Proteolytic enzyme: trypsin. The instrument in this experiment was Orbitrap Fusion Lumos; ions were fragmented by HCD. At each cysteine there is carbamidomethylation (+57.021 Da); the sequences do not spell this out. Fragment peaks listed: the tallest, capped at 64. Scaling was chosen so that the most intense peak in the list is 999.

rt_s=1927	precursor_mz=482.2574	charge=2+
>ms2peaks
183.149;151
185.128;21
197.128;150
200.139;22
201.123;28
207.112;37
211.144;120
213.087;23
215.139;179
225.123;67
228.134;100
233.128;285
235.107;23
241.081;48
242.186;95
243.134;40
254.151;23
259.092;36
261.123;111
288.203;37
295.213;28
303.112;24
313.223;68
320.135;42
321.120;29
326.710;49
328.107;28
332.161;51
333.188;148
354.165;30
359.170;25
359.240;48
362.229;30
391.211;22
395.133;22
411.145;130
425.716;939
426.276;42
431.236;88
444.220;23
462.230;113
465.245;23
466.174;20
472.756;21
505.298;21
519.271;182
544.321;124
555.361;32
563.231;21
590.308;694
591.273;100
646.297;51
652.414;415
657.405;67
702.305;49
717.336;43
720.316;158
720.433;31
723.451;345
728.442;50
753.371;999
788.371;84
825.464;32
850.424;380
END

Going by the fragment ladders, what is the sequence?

In neutral form, the 2+ precursor at m/z 482.2574 has a mass of 962.500 Da.

y ladder, read from the C-terminal end, beginning with water plus a proton (19.018):
y2 288.203: +269.185 = a gap, perhaps L/I + R
y3 359.240: +71.037 = A
y4 519.271: +160.031 = C(+57.02)
y5 590.308: +71.037 = A
y6 753.371: +163.063 = Y
y7 850.424: +97.053 = P
Taking the last y ion from MH+ leaves 113.08 = L/I

Together the steps give LPYACA{269.185}, with each open stretch written as its mass. Any L could be I.

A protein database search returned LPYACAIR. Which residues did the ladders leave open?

IR accounts for the 269.185 gap (calc. 269.185).
The whole peptide comes to 962.501 Da, against 962.500 measured.

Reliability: very high, 99%
Interpreted peaks: 288.203 is y2, 359.240 is y3, 519.271 is y4, 590.308 is y5, 753.371 is y6, 850.424 is y7, 425.716 is y7++, 211.144 is b2, 183.149 is a2, 185.128 is int. AI, 207.112 is int. YA-CO, 233.128 is int. PY-CO, 235.107 is int. YA, 261.123 is int. PY, 303.112 is int. ACA, 332.161 is int. PYA, 466.174 is int. YACA, 563.231 is int. PYACA